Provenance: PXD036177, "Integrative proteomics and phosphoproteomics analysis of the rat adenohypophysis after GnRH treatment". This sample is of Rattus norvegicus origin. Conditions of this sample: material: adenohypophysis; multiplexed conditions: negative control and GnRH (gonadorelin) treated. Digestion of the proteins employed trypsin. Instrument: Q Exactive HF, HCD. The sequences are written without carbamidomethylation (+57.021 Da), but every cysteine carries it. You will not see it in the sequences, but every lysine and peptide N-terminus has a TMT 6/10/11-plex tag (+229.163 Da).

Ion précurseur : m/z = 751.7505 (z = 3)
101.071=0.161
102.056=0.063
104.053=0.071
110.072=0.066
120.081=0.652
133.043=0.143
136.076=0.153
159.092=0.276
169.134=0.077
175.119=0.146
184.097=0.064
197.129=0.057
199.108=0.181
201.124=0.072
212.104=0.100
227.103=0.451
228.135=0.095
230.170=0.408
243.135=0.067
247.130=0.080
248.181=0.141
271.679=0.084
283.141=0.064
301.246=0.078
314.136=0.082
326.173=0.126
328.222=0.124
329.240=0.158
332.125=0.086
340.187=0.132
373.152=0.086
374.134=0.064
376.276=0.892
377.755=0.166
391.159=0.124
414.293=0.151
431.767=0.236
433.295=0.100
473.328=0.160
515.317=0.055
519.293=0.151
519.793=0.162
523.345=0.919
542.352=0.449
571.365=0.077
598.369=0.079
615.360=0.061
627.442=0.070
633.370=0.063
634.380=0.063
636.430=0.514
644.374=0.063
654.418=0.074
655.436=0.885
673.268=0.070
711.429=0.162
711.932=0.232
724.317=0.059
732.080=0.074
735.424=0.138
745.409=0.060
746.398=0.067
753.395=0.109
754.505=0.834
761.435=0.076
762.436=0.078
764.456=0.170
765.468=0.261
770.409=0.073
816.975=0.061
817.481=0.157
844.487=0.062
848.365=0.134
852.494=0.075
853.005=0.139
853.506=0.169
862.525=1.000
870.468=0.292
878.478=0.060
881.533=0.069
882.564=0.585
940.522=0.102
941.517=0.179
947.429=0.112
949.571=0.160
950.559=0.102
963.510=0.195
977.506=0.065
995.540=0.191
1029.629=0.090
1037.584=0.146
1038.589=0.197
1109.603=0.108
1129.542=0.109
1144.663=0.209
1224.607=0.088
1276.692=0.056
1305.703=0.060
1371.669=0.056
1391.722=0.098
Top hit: ALQLVQFDCSPELFK
Match probability: 99%
PTMs: only the fixed ones; Calculated mass: 2252.2281 Da; Precursor mass error: +0.7 ppm; Matched intensity: 56%; Bonds covered: 12 of 14; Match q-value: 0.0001; Organism: Rattus norvegicus; Measured neutral mass: 2252.230 Da
Peak identities: 101.071: immonium Q; 102.056: immonium E; 120.081: immonium F; 133.043: immonium C(cam); 199.108: int PE-CO; 227.103: int PE; 228.135: int VQ; 230.170: cleaved tag; 243.135: int EL; 314.136: int SPE; 340.187: int PEL; 376.276: y1+; 391.159: int QFD; 414.293: b2+; 431.767: y5++; 523.345: y2+; 542.352: b3+; 627.442: a4+; 636.430: y3+; 655.436: b4+; 754.505: b5+; 765.468: y4+; 862.525: y5+; 882.564: b6+; 1029.629: b7+; 1144.663: b8+; 1224.607: y8+; 1391.722: b10+